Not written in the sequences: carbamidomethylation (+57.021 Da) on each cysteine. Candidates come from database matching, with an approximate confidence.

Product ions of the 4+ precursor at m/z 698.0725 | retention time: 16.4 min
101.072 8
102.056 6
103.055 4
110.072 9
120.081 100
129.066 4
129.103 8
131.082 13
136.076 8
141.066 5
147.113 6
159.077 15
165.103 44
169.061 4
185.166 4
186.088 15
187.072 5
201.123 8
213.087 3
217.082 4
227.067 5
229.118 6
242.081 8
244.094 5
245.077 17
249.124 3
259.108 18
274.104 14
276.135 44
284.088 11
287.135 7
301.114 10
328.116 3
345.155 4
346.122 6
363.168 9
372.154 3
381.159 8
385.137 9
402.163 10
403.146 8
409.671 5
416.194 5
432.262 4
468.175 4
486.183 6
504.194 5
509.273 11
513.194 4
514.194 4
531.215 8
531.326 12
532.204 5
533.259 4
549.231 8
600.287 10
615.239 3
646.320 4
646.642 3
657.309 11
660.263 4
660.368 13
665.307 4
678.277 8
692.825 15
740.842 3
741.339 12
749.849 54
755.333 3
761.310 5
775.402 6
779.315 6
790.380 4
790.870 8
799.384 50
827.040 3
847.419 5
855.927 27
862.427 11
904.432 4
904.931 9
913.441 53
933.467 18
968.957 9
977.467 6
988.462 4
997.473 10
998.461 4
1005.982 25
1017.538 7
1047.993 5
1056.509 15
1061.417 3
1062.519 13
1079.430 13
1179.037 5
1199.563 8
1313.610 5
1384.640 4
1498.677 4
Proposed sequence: FQSADETGQDLVNANHEASDEVREK, 0.99
PTMs: none; Calculated monoisotopic mass: 2788.2536 Da; Share of listed intensity explained: 82%; Neutral mass: 2788.261 Da
Fragment matches: 101.072 is imm(Q); 102.056 is imm(E); 110.072 is imm(H); 120.081 is imm(F); 129.103 is y1-H2O+; 131.082 is internal-SA-CO; 141.066 is internal-SA-H2O; 147.113 is y1+; 159.077 is internal-SA; 186.088 is internal-GQ; 187.072 is internal-AD; 201.123 is internal-DL-CO; 217.082 is internal-DE-CO; 227.067 is internal-DE-H2O; 229.118 is internal-DL; 244.094 is internal-QD; 245.077 is internal-DE; 259.108 is b2-NH3+; 274.104 is internal-SAD; 276.135 is b2+; 287.135 is internal-QSA; 301.114 is internal-GQD; 328.116 is internal-DET-H2O; 345.155 is b3-H2O+; 346.122 is internal-DET; 363.168 is b3+; 402.163 is internal-QSAD; 403.146 is internal-SADE; 416.194 is b4-H2O+; 432.262 is y3+; 531.215 is b5-H2O+; 531.326 is y4+; 532.204 is b5-NH3+; 533.259 is y14+++; 549.231 is b5+; 600.287 is y10++; 657.309 is y11++; 660.263 is b6-H2O+; 660.368 is y5+; 678.277 is b6+; 692.825 is y12++; 740.842 is y13-H2O++; 741.339 is y13-NH3++; 749.849 is y13++; 761.310 is b7-H2O+; 775.402 is y6+; 779.315 is b7+; 790.380 is y14-H2O++; 790.870 is y14-NH3++; 799.384 is y14++; 847.419 is y15-NH3++; 855.927 is y15++; 862.427 is y7+; 904.432 is y16-H2O++; 904.931 is y16-NH3++; 913.441 is y16++; 933.467 is y8+; 968.957 is y17-NH3++; 977.467 is y17++; 997.473 is y18-NH3++; 1005.982 is y18++; 1047.993 is y19-NH3++; 1056.509 is y19++; 1061.417 is b10-H2O+; 1062.519 is y9+; 1079.430 is b10+; 1199.563 is y10+; 1313.610 is y11+; 1384.640 is y12+; 1498.677 is y13+

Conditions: Digestion enzyme: trypsin. Note that the instrument was Q Exactive Plus.